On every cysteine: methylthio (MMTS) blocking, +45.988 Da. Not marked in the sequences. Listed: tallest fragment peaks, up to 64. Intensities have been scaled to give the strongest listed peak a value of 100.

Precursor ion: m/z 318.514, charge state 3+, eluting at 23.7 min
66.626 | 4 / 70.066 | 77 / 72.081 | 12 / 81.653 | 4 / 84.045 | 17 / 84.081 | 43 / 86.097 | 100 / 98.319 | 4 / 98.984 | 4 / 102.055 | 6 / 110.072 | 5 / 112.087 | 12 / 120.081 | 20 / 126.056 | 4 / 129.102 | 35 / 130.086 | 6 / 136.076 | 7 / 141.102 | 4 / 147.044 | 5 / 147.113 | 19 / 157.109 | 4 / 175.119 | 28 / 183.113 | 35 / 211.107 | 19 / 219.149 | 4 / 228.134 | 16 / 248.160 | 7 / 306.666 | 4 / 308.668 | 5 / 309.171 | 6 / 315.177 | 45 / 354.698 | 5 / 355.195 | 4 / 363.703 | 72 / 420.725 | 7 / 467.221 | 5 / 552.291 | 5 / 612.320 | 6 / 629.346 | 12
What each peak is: 175.119 = y1 +R | 629.346 = y5 | 315.177 = y5++ | 363.703 = y6++ +P | 420.725 = y7++ +N | 228.134 = b2 +LN | 157.109 = y1-H2O | 612.320 = y5-NH3 | 306.666 = y5-NH3++ | 354.698 = y6-H2O++ | 211.107 = b2-NH3 | 552.291 = PPSNR internal | 70.066 = imm(P) | 86.097 = imm(L/I) | 112.087 = imm(R-NH3)
Candidates:
1. LNPPSNRR	confident
PTMs: none; Chemical formula: C39H68N16O12; Calculated mass: 952.5203 Da; Share of listed intensity explained: 61%; Backbone bonds with an ion: 4 of 7; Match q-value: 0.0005; Source protein: Eukaryotic translation initiation factor 3 subunit C (NIP1, P32497); Protein positions: 805-812; Stretches of unproven order: P4-R7

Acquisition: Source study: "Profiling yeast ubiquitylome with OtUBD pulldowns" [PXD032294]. Biological source: Saccharomyces cerevisiae. Sample conditions: material: whole cell lysate, affinity pulldown eluate; medium: YPD; time: mid-exponential phase. Proteins were subjected to digestion with trypsin. MS instrument: Q Exactive.